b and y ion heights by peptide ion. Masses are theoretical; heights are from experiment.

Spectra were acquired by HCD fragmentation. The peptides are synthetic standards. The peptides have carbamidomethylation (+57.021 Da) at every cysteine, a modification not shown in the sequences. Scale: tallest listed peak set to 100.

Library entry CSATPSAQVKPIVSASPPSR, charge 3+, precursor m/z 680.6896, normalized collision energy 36
> 175.119 3% <y1>
> 228.632 1% <y4^2+>
> 248.070 18% <b2>
> 319.107 26% <b3>
> 359.204 2% <y3>
> 420.155 5% <b4>
> 456.257 16% <y4>
> 457.259 3% <y9^2+>
> 505.785 1% <y10^2+>
> 543.289 6% <y5>
> 569.833 3% <y11^2+>
> 614.326 6% <y6>
> 683.396 1% <y13^2+>
> 701.358 21% <y7>
> 718.915 1% <y14^2+>
> 762.431 3% <y15^2+>
> 800.426 16% <y8>
> 810.957 17% <y16^2+>
> 861.481 3% <y17^2+>
> 896.999 2% <y18^2+>
> 913.510 6% <y9>
> 1010.563 100% <y10>
> 1138.658 23% <y11>
> 1237.726 9% <y12>
> 1365.785 3% <y13>
> 1436.822 1% <y14>

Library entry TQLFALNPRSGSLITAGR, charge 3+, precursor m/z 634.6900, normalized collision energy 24
> 175.119 1% <y1>
> 230.114 44% <b2>
> 343.198 16% <b3>
> 404.225 1% <y4>
> 490.266 2% <b4>
> 517.309 1% <y5>
> 557.820 9% <y11^2+>
> 561.303 2% <b5>
> 593.322 1% <b11^2+>
> 614.841 12% <y12^2+>
> 671.383 14% <y13^2+>
> 674.387 1% <b6>
> 706.902 30% <y14^2+>
> 749.922 1% <b14^2+>
> 780.436 71% <y15^2+>
> 800.446 1% <b15^2+>
> 836.978 100% <y16^2+>
> 901.008 1% <y17^2+>

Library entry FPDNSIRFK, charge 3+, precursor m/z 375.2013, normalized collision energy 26
> 147.113 3% <y1>
> 245.128 1% <b2>
> 282.187 1% <y4^2+>
> 294.181 3% <y2>
> 325.703 2% <y5^2+>
> 360.155 1% <b3>
> 382.724 11% <y6^2+>
> 415.711 3% <b7^2+>
> 440.238 26% <y7^2+>
> 450.282 7% <y3>
> 474.198 1% <b4>
> 488.764 100% <y8^2+>
> 561.230 1% <b5>
> 563.366 7% <y4>
> 650.398 14% <y5>
> 764.441 25% <y6>
> 830.416 2% <b7>
> 879.468 28% <y7>

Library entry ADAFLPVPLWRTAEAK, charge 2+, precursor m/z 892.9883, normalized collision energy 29
> 147.113 3% <y1>
> 187.071 2% <b2>
> 218.150 7% <y2>
> 258.108 23% <b3>
> 347.193 1% <y3>
> 405.177 28% <b4>
> 418.230 1% <y4>
> 518.261 12% <b5>
> 519.277 2% <y5>
> 536.301 17% <y9^2+>
> 585.835 1% <y10^2+>
> 615.314 3% <b6>
> 634.362 28% <y11^2+>
> 675.378 2% <y6>
> 690.904 11% <y12^2+>
> 714.382 2% <b7>
> 764.438 3% <y13^2+>
> 784.417 1% <b14^2+>
> 799.956 11% <y14^2+>
> 811.435 1% <b8>
> 819.936 1% <b15^2+>
> 857.470 1% <y15^2+>
> 861.458 3% <y7>
> 924.519 1% <b9>
> 974.542 1% <y8>
> 1071.595 40% <y9>
> 1110.598 1% <b10>
> 1170.663 4% <y10>
> 1267.716 100% <y11>
> 1367.747 1% <b12>
> 1380.800 7% <y12>
> 1438.784 1% <b13>
> 1527.868 1% <y13>
> 1567.827 4% <b14>
> 1638.864 1% <b15>

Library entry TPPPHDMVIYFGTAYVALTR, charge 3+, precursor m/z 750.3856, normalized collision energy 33
> 175.119 55% <y1>
> 199.108 29% <b2>
> 276.167 7% <y2>
> 296.160 7% <b3>
> 388.673 9% <b7^2+>
> 389.251 21% <y3>
> 438.208 8% <b8^2+>
> 460.288 44% <y4>
> 494.750 11% <b9^2+>
> 559.356 41% <y5>
> 576.281 6% <b10^2+>
> 722.420 98% <y6>
> 776.340 23% <b7>
> 793.457 50% <y7>
> 875.408 64% <b8>
> 894.504 48% <y8>
> 951.526 100% <y9>
> 977.498 11% <y17^2+>
> 988.492 75% <b9>
> 1098.594 41% <y10>
> 1151.555 31% <b10>
> 1261.658 18% <y11>

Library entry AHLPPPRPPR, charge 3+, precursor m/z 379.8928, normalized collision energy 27
> 175.119 2% <y1>
> 209.103 43% <b2>
> 311.693 1% <y5^2+>
> 322.187 13% <b3>
> 360.219 13% <y6^2+>
> 369.224 3% <y3>
> 408.746 100% <y7^2+>
> 419.240 1% <b4>
> 465.288 62% <y8^2+>
> 516.293 1% <b5>
> 533.817 1% <y9^2+>
> 622.378 3% <y5>
> 719.431 5% <y6>
> 816.484 1% <y7>

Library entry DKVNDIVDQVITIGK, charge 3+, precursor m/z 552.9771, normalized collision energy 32
> 147.113 28% <y1>
> 204.134 43% <y2>
> 244.129 9% <b2>
> 317.218 33% <y3>
> 343.198 13% <b3>
> 392.714 9% <b7^2+>
> 418.266 62% <y4>
> 531.350 100% <y5>
> 572.267 87% <b5>
> 630.419 55% <y6>
> 685.352 78% <b6>
> 707.401 11% <y13^2+>
> 758.477 19% <y7>
> 784.420 22% <b7>
> 873.504 63% <y8>
> 899.447 21% <b8>
> 972.572 12% <y9>
> 1027.505 23% <b9>

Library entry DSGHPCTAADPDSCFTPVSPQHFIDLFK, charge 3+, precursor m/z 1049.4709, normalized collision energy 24
> 147.113 14% <y1>
> 294.181 17% <y2>
> 397.147 87% <b4>
> 407.265 25% <y3>
> 522.292 11% <y4>
> 572.811 16% <y9^2+>
> 612.733 7% <b12^2+>
> 616.327 35% <y10^2+>
> 635.376 4% <y5>
> 654.230 6% <b6>
> 656.249 8% <b13^2+>
> 714.388 88% <y12^2+>
> 736.264 10% <b14^2+>
> 755.278 6% <b7>
> 764.912 26% <y13^2+>
> 782.445 9% <y6>
> 809.798 11% <b15^2+>
> 826.315 6% <b8>
> 838.446 8% <y14^2+>
> 860.322 51% <b16^2+>
> 897.352 18% <b9>
> 908.849 4% <b17^2+>
> 919.504 10% <y7>
> 958.383 6% <b18^2+>
> 961.977 22% <y16^2+>
> 1001.899 7% <b19^2+>
> 1012.379 100% <b10>
> 1019.491 7% <y17^2+>
> 1068.017 91% <y18^2+>
> 1109.432 3% <b11>
> 1125.530 6% <y19^2+>
> 1144.615 38% <y9>
> 1161.049 7% <y20^2+>
> 1182.984 4% <b22^2+>
> 1196.568 4% <y21^2+>
> 1224.459 16% <b12>
> 1231.647 27% <y10>
> 1247.091 5% <y22^2+>
> 1256.518 6% <b23^2+>
> 1311.491 6% <b13>
> 1313.060 7% <b24^2+>
> 1370.574 27% <b25^2+>
> 1375.633 88% <y24^2+>
> 1427.116 10% <b26^2+>
> 1427.768 71% <y12>
> 1471.521 4% <b14>
> 1500.650 11% <b27^2+>
> 1528.816 8% <y13>
> 1618.590 6% <b15>
> 1675.884 4% <y14>
> 1719.637 18% <b16>
> 1915.759 4% <b18>